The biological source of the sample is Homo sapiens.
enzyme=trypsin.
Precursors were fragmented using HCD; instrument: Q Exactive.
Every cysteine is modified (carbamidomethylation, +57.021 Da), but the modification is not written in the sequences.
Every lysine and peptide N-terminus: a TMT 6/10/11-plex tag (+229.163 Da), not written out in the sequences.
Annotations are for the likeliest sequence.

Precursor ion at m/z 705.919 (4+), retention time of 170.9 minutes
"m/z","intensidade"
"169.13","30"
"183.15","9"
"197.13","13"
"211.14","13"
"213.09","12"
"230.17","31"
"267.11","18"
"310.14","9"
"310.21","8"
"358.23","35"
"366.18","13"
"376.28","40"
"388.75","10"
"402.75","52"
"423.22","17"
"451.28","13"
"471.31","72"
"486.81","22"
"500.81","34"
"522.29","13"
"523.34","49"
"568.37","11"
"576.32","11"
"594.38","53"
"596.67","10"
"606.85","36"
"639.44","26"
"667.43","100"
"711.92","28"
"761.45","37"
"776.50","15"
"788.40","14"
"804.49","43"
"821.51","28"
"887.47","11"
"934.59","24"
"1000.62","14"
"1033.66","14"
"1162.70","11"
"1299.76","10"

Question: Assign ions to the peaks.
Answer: 376.28 y1; 523.34 y2; 594.38 y3; 821.51 y5; 934.59 y6; 1033.66 y7; 1162.70 y8; 1299.76 y9; 358.23 b1; 471.31 b2; 568.37 b3; 667.43 b4; 804.49 b5; 402.75 b5++; 451.28 b6++; 1000.62 b7; 500.81 b7++; 606.85 b9++; 711.92 b11++; 761.45 b12++; 596.67 b14+++; 639.44 a4; 776.50 a5; 169.13 int. PV-CO; 183.15 int. IP-CO; 197.13 int. PV; 211.14 int. IP; 213.09 int. PD; 267.11 int. HE; 310.14 int. PDP; 310.21 int. IPV; 366.18 int. VHE; 423.22 int. PDPL; 522.29 int. PDPLV; 576.32 int. PLVHE; 230.17 whole tag

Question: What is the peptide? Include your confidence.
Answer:
#1 QIPVHPVPDPLVHEVLNLAFK (99%)

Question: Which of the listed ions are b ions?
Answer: b1, b2, b3, b4, b5, b6, b7, b9, b11, b12 and b14.

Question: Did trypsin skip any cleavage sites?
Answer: It has none.

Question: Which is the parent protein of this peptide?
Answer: Protein furry homolog-like (FRYL, O94915), residues 137 to 157.

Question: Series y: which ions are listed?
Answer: y1, y2, y3, y5, y6, y7, y8 and y9.